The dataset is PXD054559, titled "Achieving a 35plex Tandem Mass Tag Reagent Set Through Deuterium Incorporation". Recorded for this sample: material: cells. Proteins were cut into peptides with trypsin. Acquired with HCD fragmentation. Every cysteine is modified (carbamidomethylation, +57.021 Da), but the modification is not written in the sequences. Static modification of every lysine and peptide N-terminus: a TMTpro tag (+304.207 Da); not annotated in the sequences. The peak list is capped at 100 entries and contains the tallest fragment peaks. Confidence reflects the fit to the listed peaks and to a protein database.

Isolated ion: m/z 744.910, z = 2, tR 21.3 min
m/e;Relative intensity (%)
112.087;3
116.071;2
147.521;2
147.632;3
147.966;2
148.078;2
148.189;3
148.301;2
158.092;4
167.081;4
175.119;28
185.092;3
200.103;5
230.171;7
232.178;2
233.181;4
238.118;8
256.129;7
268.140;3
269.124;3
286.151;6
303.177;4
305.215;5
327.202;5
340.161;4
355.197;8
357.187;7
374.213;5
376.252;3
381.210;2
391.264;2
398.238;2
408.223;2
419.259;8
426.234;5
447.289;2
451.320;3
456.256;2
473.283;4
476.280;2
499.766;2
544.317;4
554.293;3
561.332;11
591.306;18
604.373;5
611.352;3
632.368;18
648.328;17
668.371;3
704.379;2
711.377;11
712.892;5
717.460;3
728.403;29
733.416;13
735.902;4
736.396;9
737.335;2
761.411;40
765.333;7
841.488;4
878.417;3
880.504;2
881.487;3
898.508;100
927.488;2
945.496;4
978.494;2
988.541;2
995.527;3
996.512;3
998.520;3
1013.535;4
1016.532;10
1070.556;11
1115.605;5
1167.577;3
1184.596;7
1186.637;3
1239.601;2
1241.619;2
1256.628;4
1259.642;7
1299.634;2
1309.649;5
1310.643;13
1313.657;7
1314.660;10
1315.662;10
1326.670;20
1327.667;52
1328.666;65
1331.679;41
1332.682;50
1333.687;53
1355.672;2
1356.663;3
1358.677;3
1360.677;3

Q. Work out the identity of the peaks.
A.
175.119 → y_1 +R
303.177 → y_2 +Q
374.213 → y_3 +A
473.283 → y_4 +V
544.317 → y_5 +A
728.403 → y_7 +PS
841.488 → y_8 +L
898.508 → y_9 +G
1013.535 → y_10 +D
1070.556 → y_11 +G
419.259 → b_1 +N
476.280 → b_2 +G
591.306 → b_3 +D
648.328 → b_4 +G
761.411 → b_5 +L
945.496 → b_7 +PS
1016.532 → b_8 +A
1115.605 → b_9 +V
1186.637 → b_10 +A
158.092 → y_1-NH3
286.151 → y_2-NH3
357.187 → y_3-NH3
456.256 → y_4-NH3
711.377 → y_7-NH3
880.504 → y_9-H2O
881.487 → y_9-NH3
995.527 → y_10-H2O
996.512 → y_10-NH3
927.488 → b_7-H2O
998.520 → b_8-H2O
391.264 → a_1
733.416 → a_5
988.541 → a_8
735.902 → prec-H2O++
736.396 → prec-NH3++
238.118 → internal-PSA-H2O
256.129 → internal-PSA
355.197 → internal-GLPS
426.234 → internal-PSAVA
554.293 → internal-PSAVAQ
112.087 → R-NH3 immonium
305.215 → tag ion

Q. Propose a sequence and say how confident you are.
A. NGDGLPSAVAQR
Assignment confidence: confident, 99%

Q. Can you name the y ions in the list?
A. y1, y2, y3, y4, y5, y7, y8, y9, y10 and y11.

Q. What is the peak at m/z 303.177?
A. m/z 303.177 is identified as y_2, representing the last 2 residues (QR), charge 1+.

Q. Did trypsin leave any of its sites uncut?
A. Count: 0.